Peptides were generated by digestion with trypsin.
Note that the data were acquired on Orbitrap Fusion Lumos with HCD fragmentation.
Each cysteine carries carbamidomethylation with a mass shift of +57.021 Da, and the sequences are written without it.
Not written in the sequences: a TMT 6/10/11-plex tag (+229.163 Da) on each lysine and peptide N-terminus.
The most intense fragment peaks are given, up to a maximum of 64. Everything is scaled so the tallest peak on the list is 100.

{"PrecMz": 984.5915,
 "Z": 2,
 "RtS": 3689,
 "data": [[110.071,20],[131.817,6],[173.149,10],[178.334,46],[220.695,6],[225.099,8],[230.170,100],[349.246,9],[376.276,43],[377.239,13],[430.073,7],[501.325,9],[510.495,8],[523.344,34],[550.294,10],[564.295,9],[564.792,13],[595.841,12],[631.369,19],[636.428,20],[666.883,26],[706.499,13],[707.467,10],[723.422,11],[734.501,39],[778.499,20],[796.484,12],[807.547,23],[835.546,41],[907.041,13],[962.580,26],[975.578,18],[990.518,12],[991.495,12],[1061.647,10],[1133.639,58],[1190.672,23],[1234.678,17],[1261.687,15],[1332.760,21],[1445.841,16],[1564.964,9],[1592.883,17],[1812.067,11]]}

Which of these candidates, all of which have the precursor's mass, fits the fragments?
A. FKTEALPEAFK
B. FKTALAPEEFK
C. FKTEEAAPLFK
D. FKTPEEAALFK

D, namely FKTPEEAALFK. The b and y ion matches total 11 for A, 11 for B, 14 for C and 20 for D.

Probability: 0.99
Fragment annotation: {"376.276": "y1", "523.344": "y2", "636.428": "y3", "707.467": "y4", "778.499": "y5", "1133.639": "y8", "1234.678": "y9", "796.484": "y10^2", "377.239": "b1", "734.501": "b2", "835.546": "b3", "1061.647": "b5", "1190.672": "b6", "595.841": "b6^2", "631.369": "b7^2", "1332.760": "b8", "666.883": "b8^2", "1445.841": "b9", "723.422": "b9^2", "1592.883": "b10", "349.246": "a1", "706.499": "a2", "807.547": "a3", "975.578": "precursor-H2O^2", "230.170": "intact tag"}